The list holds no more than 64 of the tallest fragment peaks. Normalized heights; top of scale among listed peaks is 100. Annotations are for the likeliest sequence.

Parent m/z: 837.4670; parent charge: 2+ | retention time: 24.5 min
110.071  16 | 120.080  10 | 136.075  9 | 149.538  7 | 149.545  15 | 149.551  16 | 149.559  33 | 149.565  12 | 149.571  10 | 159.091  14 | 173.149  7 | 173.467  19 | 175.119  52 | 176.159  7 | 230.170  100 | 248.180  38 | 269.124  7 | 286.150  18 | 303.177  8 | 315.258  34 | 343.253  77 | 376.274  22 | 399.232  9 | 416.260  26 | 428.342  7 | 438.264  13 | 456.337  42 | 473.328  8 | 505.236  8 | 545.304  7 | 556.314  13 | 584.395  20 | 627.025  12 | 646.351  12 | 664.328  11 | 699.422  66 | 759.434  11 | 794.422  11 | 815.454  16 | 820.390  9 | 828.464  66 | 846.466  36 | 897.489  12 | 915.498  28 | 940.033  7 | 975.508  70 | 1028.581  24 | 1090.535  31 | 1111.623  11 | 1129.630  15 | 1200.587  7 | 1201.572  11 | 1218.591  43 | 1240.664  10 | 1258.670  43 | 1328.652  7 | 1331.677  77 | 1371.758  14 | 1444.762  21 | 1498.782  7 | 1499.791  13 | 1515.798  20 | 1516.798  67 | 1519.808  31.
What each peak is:
whole tag: 230.17
b1: 343.25
y11: 1331.68
y8: 975.51
b4: 699.42
b5: 828.46
y1: 175.12
y10: 1218.59
b9: 1258.67
b2: 456.34
y7: 846.47
a1: 315.26
y9: 1090.54
b6: 915.50
y3: 416.26
b7: 1028.58
b3: 584.40
y2-NH3: 286.15
b8: 1129.63
b10: 1371.76
y5: 646.35
b6-H2O: 897.49
y10-NH3: 1201.57
y6: 759.43
b8-H2O: 1111.62
b9-H2O: 1240.66
y3-NH3: 399.23
y2: 303.18
a2: 428.34
y4: 545.30
y10-H2O: 1200.59
Peptide: [TMT6plex]-LLQDESLTEIQR, confident
Modified residues: a TMT 6/10/11-plex tag on the N-terminus | Elemental formula: C69[13C]4H125N18[15N]O25 | Mass error: -0.2 ppm | Share of listed intensity explained: 66% | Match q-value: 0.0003 | Source protein: E3 ubiquitin-protein ligase CHIP (CTHT_0036200, G0S7A9) | Species: Chaetomium thermophilum | Measured neutral mass: 1672.919 Da | Residues the ladder does not order: none

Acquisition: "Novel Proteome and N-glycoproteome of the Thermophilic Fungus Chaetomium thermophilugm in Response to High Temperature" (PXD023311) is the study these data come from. The sample originates from Thermochaetoides thermophila. The sample: strain: CGMCC 3.17990; material: mycelium; medium: CCM medium; time: 3 days growth; temperature: 30, 50 and 55 °C mixed in one TMT set; fraction: 8. The enzyme used for digestion was trypsin. MS/MS on Q Exactive Plus, fragmentation by HCD.